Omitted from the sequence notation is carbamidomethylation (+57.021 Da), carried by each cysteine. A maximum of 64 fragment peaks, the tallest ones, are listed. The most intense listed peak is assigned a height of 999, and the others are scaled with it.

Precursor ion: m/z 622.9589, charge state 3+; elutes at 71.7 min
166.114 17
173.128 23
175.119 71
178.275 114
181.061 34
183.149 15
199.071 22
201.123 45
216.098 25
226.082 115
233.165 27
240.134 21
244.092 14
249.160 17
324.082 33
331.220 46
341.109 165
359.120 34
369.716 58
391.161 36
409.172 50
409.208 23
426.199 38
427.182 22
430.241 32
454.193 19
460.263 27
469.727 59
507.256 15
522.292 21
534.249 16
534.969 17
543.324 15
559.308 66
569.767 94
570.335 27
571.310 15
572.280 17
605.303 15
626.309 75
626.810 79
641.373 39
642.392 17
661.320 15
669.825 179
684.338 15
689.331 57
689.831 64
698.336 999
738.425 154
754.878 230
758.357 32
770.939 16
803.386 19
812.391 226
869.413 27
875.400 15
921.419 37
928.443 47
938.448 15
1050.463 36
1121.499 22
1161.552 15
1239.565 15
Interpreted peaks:
y(1) +R: 175.119
y(2) +R: 331.220
y(2)²⁺: 166.114
y(3) +E: 460.263
y(6) +YWE: 938.448
y(6)²⁺: 469.727
y(7)²⁺ +E: 534.249
y(8)²⁺ +A: 569.767
y(9)²⁺ +L: 626.309
y(10)²⁺ +S: 669.825
y(11)²⁺ +G: 698.336
y(12)²⁺ +L: 754.878
y(13)²⁺ +D: 812.391
y(14)²⁺ +N: 869.413
b(2) +EN: 244.092
b(3) +D: 359.120
y(4)-NH3: 572.280
y(5)-NH3: 758.357
y(6)-NH3: 921.419
y(7)-NH3: 1050.463
y(8)-NH3: 1121.499
y(11)-H2O²⁺: 689.331
y(13)-H2O²⁺: 803.386
b(2)-H2O: 226.082
b(3)-H2O: 341.109
b(4)-H2O: 454.193
a(2): 216.098
int SL-CO: 173.128
int SL: 201.123
y(9)²⁺+i: 626.810
y(11)-H2O²⁺+i: 689.831
Candidate sequences:
- ENDLGSLAEYWEERR | 0.99
PTMs: none; Theoretical neutral mass: 1865.8544 Da; Precursor mass error: +0.2 ppm; Matched intensity: 73%; Bonds covered: 12 of 14; Source protein: DNA replication licensing factor MCM6 (MCM6, P53091); Location: 945-959; Species: Saccharomyces cerevisiae; Order not shown by the fragments: Y10-E12

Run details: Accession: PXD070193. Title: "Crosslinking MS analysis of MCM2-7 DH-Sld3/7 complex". Taxonomy: Saccharomyces cerevisiae. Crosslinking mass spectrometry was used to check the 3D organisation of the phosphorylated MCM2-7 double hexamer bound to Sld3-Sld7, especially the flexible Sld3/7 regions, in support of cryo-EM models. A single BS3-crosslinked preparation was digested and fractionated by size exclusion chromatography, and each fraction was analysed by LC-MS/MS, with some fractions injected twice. Digestion enzyme: trypsin. Analysis was carried out on Orbitrap Fusion Lumos.